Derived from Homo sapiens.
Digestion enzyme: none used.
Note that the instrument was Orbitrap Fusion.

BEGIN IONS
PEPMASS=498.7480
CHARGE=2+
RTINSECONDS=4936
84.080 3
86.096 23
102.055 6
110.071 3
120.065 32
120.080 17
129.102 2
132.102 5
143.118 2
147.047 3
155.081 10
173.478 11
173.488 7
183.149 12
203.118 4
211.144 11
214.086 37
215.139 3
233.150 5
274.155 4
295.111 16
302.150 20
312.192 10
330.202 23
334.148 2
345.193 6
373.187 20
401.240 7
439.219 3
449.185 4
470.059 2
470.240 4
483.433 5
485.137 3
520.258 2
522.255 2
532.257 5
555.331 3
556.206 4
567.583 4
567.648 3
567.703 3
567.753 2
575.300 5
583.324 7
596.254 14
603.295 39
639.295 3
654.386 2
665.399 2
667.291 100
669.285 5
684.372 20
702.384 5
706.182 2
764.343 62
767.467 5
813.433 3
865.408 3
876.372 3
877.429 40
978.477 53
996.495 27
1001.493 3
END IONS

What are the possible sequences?
FM(+15.99)PGFAPLT
Estimated confidence: 0.99
Other contenders: n/a

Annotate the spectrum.
86.096 -> Imm-L/I, 102.055 -> y1-H2O, 120.065 -> y1, 120.080 -> Imm-F, 155.081 -> int. PG, 183.149 -> int. PL-CO, 211.144 -> int. PL, 215.139 -> y2-H2O, 233.150 -> y2, 295.111 -> b2, 302.150 -> int. PGF, 312.192 -> y3-H2O, 330.202 -> y3, 373.187 -> int. PGFA, 401.240 -> y4, 449.185 -> b4, 470.240 -> int. PGFAP, 532.257 -> b5-CH4SO, 583.324 -> int. PGFAPL, 596.254 -> b5, 603.295 -> b6-CH4SO, 639.295 -> a6, 667.291 -> b6, 684.372 -> y7-H2O, 702.384 -> y7, 764.343 -> b7, 813.433 -> b8-CH4SO, 877.429 -> b8

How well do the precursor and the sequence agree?
Referenced to the computed m/z of 498.7466, the error is +2.8 ppm.

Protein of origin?
Tubulin beta-3 chain (TUBB3, Q13509), residues 266 to 274; number of other genes with the same peptide: 9.

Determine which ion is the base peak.
m/z 667.291 is due to b6, that is, the first 6 residues (FMPGFA), charge 1+.